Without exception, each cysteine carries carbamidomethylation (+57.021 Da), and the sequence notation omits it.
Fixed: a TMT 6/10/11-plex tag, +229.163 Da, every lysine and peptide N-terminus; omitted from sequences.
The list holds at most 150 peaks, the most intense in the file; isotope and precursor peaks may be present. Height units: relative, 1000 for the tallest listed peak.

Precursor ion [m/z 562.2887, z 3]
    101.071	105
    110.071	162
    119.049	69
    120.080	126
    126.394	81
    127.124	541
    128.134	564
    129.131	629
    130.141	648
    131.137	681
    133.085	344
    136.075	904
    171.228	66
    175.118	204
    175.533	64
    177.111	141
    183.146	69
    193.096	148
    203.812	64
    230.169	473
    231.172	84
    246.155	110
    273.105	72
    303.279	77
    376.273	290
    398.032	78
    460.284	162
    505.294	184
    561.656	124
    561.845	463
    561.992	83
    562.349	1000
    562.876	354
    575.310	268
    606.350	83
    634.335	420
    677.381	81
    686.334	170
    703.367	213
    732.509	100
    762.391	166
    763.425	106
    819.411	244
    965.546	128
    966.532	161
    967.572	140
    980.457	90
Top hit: FAGEAGGYQDTIAR - 0.99
Chemical formula: C71[13C]4H114N19[15N]O24
Calculated mass: 1683.8419 Da
Cleavages seen: 9 of 13
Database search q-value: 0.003
Fragment matches: y1 (175.118); y2 (246.155); y4 (460.284); y5 (575.310); y6 (703.367); b3 (505.294); b4 (634.335); b6 (762.391); b7 (819.411); Q immonium (101.071); F immonium (120.080); Y immonium (136.075); tag ion (230.169); tag reporter (127.124); tag reporter (128.134); tag reporter (129.131); tag reporter (130.141); tag reporter (131.137); tag ion iso1 (231.172)

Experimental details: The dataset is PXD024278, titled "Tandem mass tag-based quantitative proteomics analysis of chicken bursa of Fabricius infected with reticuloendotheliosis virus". Taxonomy: Gallus gallus. Proteolysis was carried out with trypsin. Acquisition details: instrument Q Exactive Plus, fragmentation HCD.